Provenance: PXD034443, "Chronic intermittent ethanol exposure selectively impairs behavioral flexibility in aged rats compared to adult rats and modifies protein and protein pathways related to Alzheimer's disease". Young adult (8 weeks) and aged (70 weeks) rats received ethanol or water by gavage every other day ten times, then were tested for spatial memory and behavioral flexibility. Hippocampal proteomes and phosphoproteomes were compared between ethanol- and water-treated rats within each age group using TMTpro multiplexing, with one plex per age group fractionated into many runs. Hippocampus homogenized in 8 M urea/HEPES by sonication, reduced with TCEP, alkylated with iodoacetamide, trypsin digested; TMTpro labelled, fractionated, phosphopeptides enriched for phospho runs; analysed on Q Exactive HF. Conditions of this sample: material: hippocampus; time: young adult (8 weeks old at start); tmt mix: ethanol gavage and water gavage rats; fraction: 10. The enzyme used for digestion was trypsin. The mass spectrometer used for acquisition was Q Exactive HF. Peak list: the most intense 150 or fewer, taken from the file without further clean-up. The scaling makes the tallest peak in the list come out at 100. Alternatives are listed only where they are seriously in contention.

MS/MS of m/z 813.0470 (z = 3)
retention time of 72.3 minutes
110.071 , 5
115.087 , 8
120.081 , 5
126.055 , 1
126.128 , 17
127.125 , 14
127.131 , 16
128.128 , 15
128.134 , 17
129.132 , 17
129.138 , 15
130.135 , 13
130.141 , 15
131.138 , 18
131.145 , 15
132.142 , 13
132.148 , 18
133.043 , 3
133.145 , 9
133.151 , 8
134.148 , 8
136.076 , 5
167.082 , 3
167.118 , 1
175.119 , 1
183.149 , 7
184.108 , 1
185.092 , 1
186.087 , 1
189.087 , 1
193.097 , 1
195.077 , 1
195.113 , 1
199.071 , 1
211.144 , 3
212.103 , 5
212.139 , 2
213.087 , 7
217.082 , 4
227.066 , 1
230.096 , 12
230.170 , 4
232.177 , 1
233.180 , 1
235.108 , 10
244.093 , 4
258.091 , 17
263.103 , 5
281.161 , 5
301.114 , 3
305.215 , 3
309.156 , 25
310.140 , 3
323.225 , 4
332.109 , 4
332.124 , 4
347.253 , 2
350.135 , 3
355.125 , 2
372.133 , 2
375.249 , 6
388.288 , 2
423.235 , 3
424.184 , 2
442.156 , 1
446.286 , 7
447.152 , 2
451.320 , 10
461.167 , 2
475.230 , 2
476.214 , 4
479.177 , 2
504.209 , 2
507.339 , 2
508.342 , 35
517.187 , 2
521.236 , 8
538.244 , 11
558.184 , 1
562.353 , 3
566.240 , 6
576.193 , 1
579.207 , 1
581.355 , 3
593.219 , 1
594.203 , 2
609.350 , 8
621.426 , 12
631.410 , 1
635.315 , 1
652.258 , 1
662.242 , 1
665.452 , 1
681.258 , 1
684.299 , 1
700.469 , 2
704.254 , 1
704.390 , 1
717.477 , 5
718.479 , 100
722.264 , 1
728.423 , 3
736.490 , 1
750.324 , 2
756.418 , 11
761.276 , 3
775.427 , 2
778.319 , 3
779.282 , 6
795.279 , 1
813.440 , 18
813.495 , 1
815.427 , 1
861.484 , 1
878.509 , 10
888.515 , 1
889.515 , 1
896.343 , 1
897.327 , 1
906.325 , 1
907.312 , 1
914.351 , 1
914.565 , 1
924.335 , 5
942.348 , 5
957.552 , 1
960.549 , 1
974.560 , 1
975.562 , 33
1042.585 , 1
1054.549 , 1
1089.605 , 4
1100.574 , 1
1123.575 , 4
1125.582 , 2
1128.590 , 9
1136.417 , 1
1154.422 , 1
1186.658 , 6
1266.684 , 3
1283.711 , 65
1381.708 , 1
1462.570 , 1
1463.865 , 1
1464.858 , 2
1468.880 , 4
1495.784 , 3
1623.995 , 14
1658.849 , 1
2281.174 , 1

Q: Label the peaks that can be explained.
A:
imm. F 120.08
reporter 126.13
reporter 127.13
reporter 127.13
reporter 128.13
reporter 128.13
reporter 129.13
reporter 129.14
reporter 130.14
reporter 130.14
reporter 131.14
reporter 131.15
reporter 132.14
reporter 132.15
imm. C(cam) 133.04
reporter 133.15
reporter 133.15
reporter 134.15
imm. Y 136.08
int. PP-CO 167.12
int. PL-CO 183.15
int. PN-CO 184.11
int. PD-CO 185.09
int. QG 186.09
int. SE-CO 189.09
int. PP 195.11
int. SE-H2O 199.07
int. PL 211.14
int. PN 212.10
int. PD 213.09
int. SE 217.08
int. PC(+57.02)-CO 230.10
a2+ 235.11
int. DQ 244.09
int. PC(+57.02) 258.09
b2+ 263.10
int. DQG 301.11
intact tag 305.22
int. PPN 309.16
int. PDP 310.14
int. SED 332.11
b3-H2O+ 332.12
b3+ 350.14
int. NPC(+57.02) 372.13
int. DPPN 424.18
y1+ 451.32
b4-H2O+ 461.17
b4+ 479.18
y2+ 508.34
int. PDPPN 521.24
int. PPNPC(+57.02) 566.24
b5-H2O+ 576.19
b5+ 594.20
y3+ 621.43
y4-H2O+ 700.47
b6-H2O+ 704.25
y4+ 718.48
b6+ 722.26
b7-H2O+ 761.28
b7+ 779.28
y5-NH3+ 861.48
y5+ 878.51
a8+ 914.35
b8-H2O+ 924.34
b8+ 942.35
y6+ 975.56
y7+ 1089.61
b10-H2O+ 1136.42
b10+ 1154.42
y8+ 1186.66
y9-NH3+ 1266.68
y9+ 1283.71
y10-NH3+ 1381.71
b13+ 1462.57
y11+ 1495.78
y12+ 1658.85

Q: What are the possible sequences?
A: DFSEDQGYPDPPNPC(+57.02)PLGK(+304.21), probability 0.99

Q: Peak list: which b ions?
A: b2, b3, b4, b5, b6, b7, b8, b10 and b13.

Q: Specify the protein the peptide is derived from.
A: Neuroendocrine protein 7B2 (Scg5, P27682), residues 104 to 122.

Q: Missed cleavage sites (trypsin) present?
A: No.

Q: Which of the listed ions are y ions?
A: y1, y2, y3, y4, y5, y6, y7, y8, y9, y11 and y12.